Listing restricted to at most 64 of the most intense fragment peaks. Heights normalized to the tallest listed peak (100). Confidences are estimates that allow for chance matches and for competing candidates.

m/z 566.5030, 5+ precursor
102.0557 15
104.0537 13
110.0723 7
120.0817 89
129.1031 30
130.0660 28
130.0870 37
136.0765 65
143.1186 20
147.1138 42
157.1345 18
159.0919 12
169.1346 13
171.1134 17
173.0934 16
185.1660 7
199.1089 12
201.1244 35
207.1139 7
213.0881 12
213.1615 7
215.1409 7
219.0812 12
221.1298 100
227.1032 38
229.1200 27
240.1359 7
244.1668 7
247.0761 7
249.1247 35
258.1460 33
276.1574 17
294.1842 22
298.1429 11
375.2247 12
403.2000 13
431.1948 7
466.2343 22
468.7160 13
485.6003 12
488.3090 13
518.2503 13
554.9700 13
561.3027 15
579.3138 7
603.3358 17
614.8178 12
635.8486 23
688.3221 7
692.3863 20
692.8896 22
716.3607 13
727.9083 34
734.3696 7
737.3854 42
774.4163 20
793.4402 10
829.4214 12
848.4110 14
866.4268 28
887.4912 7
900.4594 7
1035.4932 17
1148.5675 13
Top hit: TFAYTNHTVLPEALERWPVDLVEK 0.99
Modified residues: none; Molecular formula: C131H198N32O38; Calculated monoisotopic mass: 2827.4545 Da; Intensity explained: 66%; Protein match: Glycogen phosphorylase, liver form (PYGL, P06737); Residues: 372-395; Protein's organism: Homo sapiens; Neutral mass: 2827.479 Da
Peak assignments: 102.0557 imm E, 110.0723 imm H, 120.0817 imm F, 129.1031 y1-18, 130.0660 y2-17(2+), 130.0870 y1-17, 136.0765 imm Y, 147.1138 y1, 159.0919 imm W, 185.1660 VL-28 internal, 199.1089 PE-28 internal, 201.1244 TV internal, 213.1615 VL internal, 221.1298 a2, 227.1032 PE internal, 229.1200 DL internal, 249.1247 b2, 258.1460 y2-18, 276.1574 y2, 298.1429 PEA internal, 375.2247 y3, 468.7160 b8(2+), 485.6003 y12(3+), 488.3090 y4, 518.2503 b9(2+), 603.3358 y5, 635.8486 y10(2+), 692.3863 y11(2+), 692.8896 y11(2+) iso1, 727.9083 y12(2+), 1035.4932 b9, 1148.5675 b10

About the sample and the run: The material is from Homo sapiens. Digestion: trypsin. Which fragmentation method? HCD.